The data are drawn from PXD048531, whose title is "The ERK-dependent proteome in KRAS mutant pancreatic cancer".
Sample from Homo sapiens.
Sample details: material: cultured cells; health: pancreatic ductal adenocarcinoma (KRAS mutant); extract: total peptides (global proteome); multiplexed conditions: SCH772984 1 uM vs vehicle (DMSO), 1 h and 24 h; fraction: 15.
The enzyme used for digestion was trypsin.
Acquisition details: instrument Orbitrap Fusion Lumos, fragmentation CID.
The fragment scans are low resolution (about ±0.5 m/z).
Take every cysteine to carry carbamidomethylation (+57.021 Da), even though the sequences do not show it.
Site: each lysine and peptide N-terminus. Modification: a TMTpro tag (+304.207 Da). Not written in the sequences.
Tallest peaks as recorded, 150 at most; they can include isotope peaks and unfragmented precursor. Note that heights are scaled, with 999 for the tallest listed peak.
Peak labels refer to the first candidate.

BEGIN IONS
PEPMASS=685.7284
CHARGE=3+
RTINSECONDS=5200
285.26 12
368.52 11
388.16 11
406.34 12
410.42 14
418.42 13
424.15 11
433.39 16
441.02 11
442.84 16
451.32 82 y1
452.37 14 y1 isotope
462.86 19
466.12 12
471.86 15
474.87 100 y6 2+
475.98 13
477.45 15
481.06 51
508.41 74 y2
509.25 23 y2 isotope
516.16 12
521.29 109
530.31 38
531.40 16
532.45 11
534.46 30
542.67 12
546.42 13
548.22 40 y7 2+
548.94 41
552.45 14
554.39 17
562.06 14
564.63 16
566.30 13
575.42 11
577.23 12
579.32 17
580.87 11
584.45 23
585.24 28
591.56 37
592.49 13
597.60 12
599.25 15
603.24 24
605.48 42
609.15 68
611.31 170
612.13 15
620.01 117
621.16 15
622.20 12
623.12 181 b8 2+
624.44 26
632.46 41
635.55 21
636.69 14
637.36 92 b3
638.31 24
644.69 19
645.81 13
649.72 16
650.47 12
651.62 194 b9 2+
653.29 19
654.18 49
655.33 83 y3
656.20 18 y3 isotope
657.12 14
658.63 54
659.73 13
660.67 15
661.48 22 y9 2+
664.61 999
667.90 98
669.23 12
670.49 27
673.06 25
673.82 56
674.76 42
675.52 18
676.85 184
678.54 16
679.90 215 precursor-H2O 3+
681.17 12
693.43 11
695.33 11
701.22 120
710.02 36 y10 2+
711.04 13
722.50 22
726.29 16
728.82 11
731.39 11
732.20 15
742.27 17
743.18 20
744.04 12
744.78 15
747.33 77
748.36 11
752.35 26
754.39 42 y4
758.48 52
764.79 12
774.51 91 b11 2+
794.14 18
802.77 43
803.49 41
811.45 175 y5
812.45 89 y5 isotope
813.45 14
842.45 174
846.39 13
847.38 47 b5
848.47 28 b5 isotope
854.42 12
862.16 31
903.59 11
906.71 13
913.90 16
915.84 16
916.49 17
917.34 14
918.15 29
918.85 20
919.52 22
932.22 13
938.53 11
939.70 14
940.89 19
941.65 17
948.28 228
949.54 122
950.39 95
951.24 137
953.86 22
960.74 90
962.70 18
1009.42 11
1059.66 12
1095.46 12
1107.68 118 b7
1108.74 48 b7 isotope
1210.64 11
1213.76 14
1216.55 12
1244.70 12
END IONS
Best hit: QGFPIIFHGVM[Oxidation]GK (confidence 99%)
Mods: oxidation on M11
Precursor mass error: +0.1 ppm
Backbone bonds with an ion: 10 of 12
From protein: Helicase MOV-10 (MOV10, Q9HCE1)
Location: 772-784
Taxon: Homo sapiens
Precursor neutral mass: 2054.163 Da